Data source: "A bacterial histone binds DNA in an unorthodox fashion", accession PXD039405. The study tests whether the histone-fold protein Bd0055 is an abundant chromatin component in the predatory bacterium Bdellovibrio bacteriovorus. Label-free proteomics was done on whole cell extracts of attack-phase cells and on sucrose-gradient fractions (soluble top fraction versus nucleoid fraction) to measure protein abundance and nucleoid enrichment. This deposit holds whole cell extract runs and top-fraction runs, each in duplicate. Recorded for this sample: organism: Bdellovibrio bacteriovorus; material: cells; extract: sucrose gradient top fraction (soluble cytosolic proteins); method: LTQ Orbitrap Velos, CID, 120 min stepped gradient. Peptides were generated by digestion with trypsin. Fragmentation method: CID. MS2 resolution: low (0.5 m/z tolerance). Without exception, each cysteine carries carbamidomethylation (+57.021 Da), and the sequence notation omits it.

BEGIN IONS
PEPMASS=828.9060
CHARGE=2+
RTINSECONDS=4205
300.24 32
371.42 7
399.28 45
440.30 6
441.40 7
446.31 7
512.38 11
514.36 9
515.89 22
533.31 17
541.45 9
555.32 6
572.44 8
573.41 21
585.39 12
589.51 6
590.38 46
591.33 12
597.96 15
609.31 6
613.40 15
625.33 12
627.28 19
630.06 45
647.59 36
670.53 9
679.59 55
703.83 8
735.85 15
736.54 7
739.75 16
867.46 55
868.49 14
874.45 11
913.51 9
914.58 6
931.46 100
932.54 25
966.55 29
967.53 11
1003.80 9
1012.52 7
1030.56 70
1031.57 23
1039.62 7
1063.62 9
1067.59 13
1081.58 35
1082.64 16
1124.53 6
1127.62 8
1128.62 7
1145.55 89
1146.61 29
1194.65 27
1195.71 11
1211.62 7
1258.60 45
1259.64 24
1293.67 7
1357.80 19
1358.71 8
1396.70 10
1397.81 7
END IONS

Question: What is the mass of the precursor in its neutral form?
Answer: The value is 1655.797 Da, the product of (m/z − 1.00728) and 2.

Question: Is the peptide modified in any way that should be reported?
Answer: Yes. To be listed: oxidation on M9.

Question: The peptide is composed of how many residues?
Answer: A total of 17 residues.

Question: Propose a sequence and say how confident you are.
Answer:
* DAIVIDVGM(ox)HGSGQGGK (prob. 0.99)

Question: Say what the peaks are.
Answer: y10 at 931.46, y12 at 1145.55, y11 at 1030.56, y14 2+ at 679.59, y7 at 590.38, y13 at 1258.60, y13 2+ at 630.06, b4 at 399.28, b3 at 300.24, y12 iso1 at 1146.61, y10 iso1 at 932.54, y13 iso1 at 1259.64, y11 iso1 at 1031.57, y11 2+ at 515.89, y12 2+ or y7-NH3 at 573.41, y14 at 1357.80, b6 at 627.28, y6 at 533.31, y15 2+ at 735.85, b10 at 1067.59, y7 iso1 at 591.33, y9 at 874.45, b5 at 512.38, b14 at 1396.70, y14-H2O 2+ at 670.53, y10-H2O or b9-NH3 at 913.51, y14 iso1 at 1358.71, y12-H2O at 1127.62, y5 at 446.31, y11-H2O at 1012.52, b12 at 1211.62, a10 at 1039.62, b14 iso1 at 1397.81, b11 at 1124.53, b6-H2O at 609.31

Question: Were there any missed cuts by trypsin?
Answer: No.

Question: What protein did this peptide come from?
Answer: Bifunctional protein FolD (folD, Q6MI74, Bdellovibrio bacteriovorus), residues 223 to 239.